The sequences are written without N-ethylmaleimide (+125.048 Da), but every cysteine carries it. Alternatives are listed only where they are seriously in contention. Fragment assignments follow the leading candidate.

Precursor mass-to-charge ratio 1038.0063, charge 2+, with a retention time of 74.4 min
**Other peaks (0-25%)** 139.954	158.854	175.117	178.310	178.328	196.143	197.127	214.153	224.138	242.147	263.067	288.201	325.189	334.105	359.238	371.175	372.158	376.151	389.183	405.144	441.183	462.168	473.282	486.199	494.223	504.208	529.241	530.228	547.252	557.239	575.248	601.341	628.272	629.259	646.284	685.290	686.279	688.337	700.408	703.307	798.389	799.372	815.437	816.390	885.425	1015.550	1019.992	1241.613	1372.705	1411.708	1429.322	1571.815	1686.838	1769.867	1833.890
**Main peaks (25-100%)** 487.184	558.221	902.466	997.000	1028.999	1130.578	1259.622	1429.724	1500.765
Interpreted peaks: y1 175.117, a2 214.153, b2-H2O 224.138, b2 242.147, int M(ox)D 263.067, y2 288.201, int M(ox)DA 334.105, y3 359.238, b3-H2O 371.175, b3-NH3 372.158, int IM(ox)D 376.151, b3 389.183, int M(ox)DAA 405.144, y4 473.282, b4-H2O 486.199, b4-NH3 487.184, b4 504.208, a5 547.252, b5-H2O 557.239, b5-NH3 558.221, b5 575.248, y5 601.341, b6-H2O 628.272, b6-NH3 629.259, b6 646.284, b7-H2O 685.290, b7-NH3 686.279, y6 700.408, b7 703.307, b8-NH3 799.372, y7 815.437, b8 816.390, y8 902.466, y9 1015.550, precursor-H2O^2 1028.999, y10 1130.578, y11-H2O 1241.613, y11 1259.622, y12 1372.705, y13-H2O 1411.708, y13 1429.724, y14 1500.765, y15 1571.815, y16 1686.838, y17-CH4SO 1769.867
Putative peptide: QIM(ox)DAAGIEDLSDVQNALR
Match confidence: 0.99
Intensity explained: 89%
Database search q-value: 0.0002
Observed mass: 2073.998 Da
Residues whose order the peaks leave open: Q1-I2

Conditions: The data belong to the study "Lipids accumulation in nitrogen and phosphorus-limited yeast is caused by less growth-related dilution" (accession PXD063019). The study's record names Yarrowia lipolytica and Rhodotorula toruloides. The digest was prepared with trypsin. Fragmentation was carried out by HCD.